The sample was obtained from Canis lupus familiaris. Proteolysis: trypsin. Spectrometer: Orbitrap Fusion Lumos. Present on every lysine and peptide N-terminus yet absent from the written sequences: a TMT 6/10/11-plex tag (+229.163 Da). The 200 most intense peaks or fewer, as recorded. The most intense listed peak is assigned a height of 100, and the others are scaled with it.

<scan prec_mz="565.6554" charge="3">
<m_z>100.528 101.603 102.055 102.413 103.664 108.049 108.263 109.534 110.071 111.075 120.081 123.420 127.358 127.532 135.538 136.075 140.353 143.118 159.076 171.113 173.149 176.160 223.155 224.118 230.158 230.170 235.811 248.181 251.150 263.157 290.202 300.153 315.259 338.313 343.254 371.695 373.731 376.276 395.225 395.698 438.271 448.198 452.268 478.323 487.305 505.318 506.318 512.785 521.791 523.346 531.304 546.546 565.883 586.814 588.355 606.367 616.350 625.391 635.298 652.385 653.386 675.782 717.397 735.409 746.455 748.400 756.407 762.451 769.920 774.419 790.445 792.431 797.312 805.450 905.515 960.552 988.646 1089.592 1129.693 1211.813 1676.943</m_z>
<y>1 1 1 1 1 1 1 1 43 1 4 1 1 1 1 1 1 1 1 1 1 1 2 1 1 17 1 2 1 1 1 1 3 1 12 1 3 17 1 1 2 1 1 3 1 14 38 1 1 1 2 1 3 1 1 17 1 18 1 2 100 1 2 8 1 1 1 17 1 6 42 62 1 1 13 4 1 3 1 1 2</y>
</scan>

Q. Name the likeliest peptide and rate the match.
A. LYFHIGETEK
Certainty: very strong, 99%

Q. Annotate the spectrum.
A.
102.055  immonium E
110.071  immonium H
111.075  immonium H iso1
120.081  immonium F
136.075  immonium Y
143.118  internal IG-CO
171.113  internal IG
223.155  internal HI-CO
230.170  intact tag
251.150  internal HI
300.153  internal IGE
315.259  a1
343.254  b1
376.276  y1
448.198  internal YFH
452.268  b5^2
478.323  a2
487.305  y2-H2O
505.318  y2
506.318  b2
512.785  y7-H2O^2
521.791  y7^2
586.814  b8-H2O^2
588.355  y3-H2O
606.367  y3
625.391  a3
653.386  b3
717.397  y4-H2O
735.409  y4
762.451  a4
774.419  y5-H2O
790.445  b4
792.431  y5
905.515  y6
960.552  b6
1089.592  b7

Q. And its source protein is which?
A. Transmembrane p24 trafficking protein 9 (TMED9, A0A8C0M7W2), residues 38 to 47 (not unique: other genes encoding it, 1).

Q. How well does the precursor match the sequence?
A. Calc. m/z 565.6554, error -0.1 ppm.

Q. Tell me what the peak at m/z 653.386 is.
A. At m/z 653.386: b3, corresponding to the first 3 residues (LYF), charge 1+.